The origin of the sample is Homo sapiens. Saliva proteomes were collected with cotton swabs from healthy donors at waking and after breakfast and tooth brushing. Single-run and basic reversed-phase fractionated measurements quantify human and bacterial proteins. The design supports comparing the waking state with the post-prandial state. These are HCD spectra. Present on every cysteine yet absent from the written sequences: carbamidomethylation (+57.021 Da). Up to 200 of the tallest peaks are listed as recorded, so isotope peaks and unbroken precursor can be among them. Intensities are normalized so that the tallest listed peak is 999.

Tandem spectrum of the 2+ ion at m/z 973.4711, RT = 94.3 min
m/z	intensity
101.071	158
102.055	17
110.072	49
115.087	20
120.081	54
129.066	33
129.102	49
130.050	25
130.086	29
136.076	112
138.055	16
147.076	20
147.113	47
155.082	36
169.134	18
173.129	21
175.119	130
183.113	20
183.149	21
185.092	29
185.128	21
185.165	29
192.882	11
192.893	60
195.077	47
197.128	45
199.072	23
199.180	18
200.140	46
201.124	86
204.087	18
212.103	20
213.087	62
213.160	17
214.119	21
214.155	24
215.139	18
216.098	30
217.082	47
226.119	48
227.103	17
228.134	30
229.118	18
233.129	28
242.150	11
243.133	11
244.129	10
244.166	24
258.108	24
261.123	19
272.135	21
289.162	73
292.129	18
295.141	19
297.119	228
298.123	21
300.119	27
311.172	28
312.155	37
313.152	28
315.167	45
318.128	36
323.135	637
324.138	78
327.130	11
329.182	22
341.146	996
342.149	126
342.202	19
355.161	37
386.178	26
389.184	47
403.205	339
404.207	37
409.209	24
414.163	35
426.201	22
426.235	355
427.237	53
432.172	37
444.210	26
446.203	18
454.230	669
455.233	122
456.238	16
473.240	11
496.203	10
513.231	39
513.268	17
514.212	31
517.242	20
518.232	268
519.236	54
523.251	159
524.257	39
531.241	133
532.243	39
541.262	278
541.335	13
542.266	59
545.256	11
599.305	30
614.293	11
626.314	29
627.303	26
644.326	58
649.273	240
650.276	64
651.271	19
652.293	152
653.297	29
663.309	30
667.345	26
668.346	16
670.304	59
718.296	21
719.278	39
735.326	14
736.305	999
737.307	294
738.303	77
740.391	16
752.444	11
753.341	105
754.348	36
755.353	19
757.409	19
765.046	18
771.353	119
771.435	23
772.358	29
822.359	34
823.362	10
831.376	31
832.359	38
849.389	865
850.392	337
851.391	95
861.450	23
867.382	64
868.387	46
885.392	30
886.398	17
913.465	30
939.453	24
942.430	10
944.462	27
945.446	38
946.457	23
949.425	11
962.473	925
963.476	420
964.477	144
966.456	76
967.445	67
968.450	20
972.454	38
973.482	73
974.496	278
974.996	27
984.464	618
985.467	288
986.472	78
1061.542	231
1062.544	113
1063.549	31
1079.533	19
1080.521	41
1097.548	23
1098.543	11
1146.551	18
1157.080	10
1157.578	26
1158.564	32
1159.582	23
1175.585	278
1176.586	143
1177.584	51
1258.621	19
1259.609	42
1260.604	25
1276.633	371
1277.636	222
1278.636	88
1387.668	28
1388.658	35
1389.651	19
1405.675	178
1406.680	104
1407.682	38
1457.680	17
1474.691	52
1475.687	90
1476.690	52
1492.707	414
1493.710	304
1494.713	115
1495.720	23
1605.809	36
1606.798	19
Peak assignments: 101.071 is imm(Q); 102.055 is imm(E); 173.129 is IS-CO internal; 175.119 is y1+; 183.113 is IS-H2O internal; 185.092 is a2+; 185.165 is VI-CO internal; 195.077 is b2-H2O+; 199.072 is SE-H2O internal; 201.124 is IS internal; 213.087 is b2+; 213.160 is VI internal; 214.119 is NV internal; 214.155 is QI-CO internal; 216.098 is TN internal; 217.082 is SE internal; 242.150 is QI internal; 272.135 is y2-NH3+; 289.162 is y2+; 300.119 is SET-H2O internal; 311.172 is QIS-H2O internal; 313.152 is a3+; 315.167 is TNV internal; 318.128 is SET internal; 323.135 is b3-H2O+; 324.138 is b3-H2O+ isotope; 329.182 is QIS internal; 341.146 is b3+; 342.149 is b3+ isotope; 386.178 is y3-NH3+; 403.205 is y3+; 404.207 is y3+ isotope; 426.235 is a4+; 427.237 is a4+ isotope; 432.172 is SETN internal; 444.210 is ETNV internal; 454.230 is b4+; 455.233 is b4+ isotope; 456.238 is b4+ 2nd isotope; 513.268 is a5+; 518.232 is y4+; 519.236 is y4+ isotope; 523.251 is b5-H2O+; 524.257 is b5-H2O+ isotope; 541.262 is b5+; 542.266 is b5+ isotope; 649.273 is y5+; 650.276 is y5+ isotope; 652.293 is b6-H2O+; 653.297 is b6-H2O+ isotope; 670.304 is b6+; 718.296 is y6-H2O+; 719.278 is y6-NH3+; 736.305 is y6+; 737.307 is y6+ isotope; 753.341 is b7-H2O+; 754.348 is b7-H2O+ isotope; 755.353 is b7-H2O+ 2nd isotope; 771.353 is b7+; 772.358 is b7+ isotope; 831.376 is y7-H2O+; 832.359 is y7-NH3+; 849.389 is y7+; 850.392 is y7+ isotope; 851.391 is y7+ 2nd isotope; 867.382 is b8-H2O+; 868.387 is b8-H2O+ isotope; 885.392 is b8+; 886.398 is b8+ isotope; 944.462 is y8-H2O+; 945.446 is y8-NH3+; 946.457 is y8-NH3+ isotope; 962.473 is y8+; 963.476 is y8+ isotope; 964.477 is y8+ 2nd isotope; 966.456 is b9-H2O+; 967.445 is b9-NH3+; 968.450 is b9-NH3+ isotope; 984.464 is b9+; 985.467 is b9+ isotope; 986.472 is b9+ 2nd isotope; 1061.542 is y9+; 1062.544 is y9+ isotope; 1063.549 is y9+ 2nd isotope; 1079.533 is b10-H2O+; 1080.521 is b10-NH3+; 1097.548 is b10+; 1098.543 is b10+ isotope; 1157.578 is y10-H2O+; 1158.564 is y10-NH3+; 1175.585 is y10+; 1176.586 is y10+ isotope; 1177.584 is y10+ 2nd isotope; 1258.621 is y11-H2O+; 1259.609 is y11-NH3+; 1260.604 is y11-NH3+ isotope; 1276.633 is y11+; 1277.636 is y11+ isotope; 1278.636 is y11+ 2nd isotope; 1387.668 is y12-H2O+; 1388.658 is y12-NH3+; 1389.651 is y12-NH3+ isotope; 1405.675 is y12+; 1406.680 is y12+ isotope; 1407.682 is y12+ 2nd isotope; 1474.691 is y13-H2O+; 1475.687 is y13-NH3+; 1476.690 is y13-NH3+ isotope; 1492.707 is y13+; 1493.710 is y13+ isotope; 1494.713 is y13+ 2nd isotope; 1495.720 is y13+ 3rd isotope
ID: (pyro)-QTQISETNVILSMDNNR 99%
Elemental formula: C79H132N24O31S; Theoretical neutral mass: 1944.9211 Da; Matched intensity: 84%; Backbone bonds with an ion: 15 of 16; Taxon: Homo sapiens; Measured neutral mass: 1944.928 Da